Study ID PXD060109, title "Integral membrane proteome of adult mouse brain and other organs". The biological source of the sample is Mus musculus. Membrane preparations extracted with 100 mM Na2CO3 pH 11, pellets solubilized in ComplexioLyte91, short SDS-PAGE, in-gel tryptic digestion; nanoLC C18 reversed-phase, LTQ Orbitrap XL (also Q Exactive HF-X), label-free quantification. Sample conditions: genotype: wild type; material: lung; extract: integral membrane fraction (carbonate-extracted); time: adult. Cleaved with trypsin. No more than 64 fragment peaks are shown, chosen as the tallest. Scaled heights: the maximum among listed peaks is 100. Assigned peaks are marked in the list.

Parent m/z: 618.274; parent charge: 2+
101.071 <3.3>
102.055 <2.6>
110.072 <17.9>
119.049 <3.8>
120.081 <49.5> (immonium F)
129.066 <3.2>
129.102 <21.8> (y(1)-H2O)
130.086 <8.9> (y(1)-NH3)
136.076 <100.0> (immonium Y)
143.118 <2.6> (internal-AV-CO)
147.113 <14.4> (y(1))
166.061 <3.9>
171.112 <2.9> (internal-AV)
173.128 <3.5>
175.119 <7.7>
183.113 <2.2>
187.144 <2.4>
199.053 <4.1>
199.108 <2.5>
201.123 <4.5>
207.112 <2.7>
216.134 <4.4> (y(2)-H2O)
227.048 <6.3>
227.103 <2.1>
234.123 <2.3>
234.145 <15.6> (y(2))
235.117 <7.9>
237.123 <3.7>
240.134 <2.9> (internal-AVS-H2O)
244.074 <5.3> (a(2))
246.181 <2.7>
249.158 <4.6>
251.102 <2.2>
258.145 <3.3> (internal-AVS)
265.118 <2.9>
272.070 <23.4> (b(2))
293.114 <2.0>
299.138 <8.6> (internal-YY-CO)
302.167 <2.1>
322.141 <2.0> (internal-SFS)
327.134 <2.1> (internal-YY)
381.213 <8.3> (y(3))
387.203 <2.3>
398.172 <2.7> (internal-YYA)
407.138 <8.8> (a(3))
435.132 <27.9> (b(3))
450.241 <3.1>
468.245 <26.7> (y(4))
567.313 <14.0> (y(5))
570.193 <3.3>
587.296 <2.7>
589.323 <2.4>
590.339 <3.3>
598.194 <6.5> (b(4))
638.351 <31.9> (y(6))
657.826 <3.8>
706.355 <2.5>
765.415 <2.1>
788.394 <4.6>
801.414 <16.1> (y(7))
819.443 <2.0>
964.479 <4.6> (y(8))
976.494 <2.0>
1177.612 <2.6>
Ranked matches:
#1 C[Carbamidomethyl]Q[Ammonia-loss]YYAVSFSK 0.90
Formula: C57H78N12O17S; Explained intensity: 75%; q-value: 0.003; From protein: Dipeptidyl peptidase 4 (Dpp4, P28843); Protein's organism: Mus musculus; Measured neutral mass: 1234.533 Da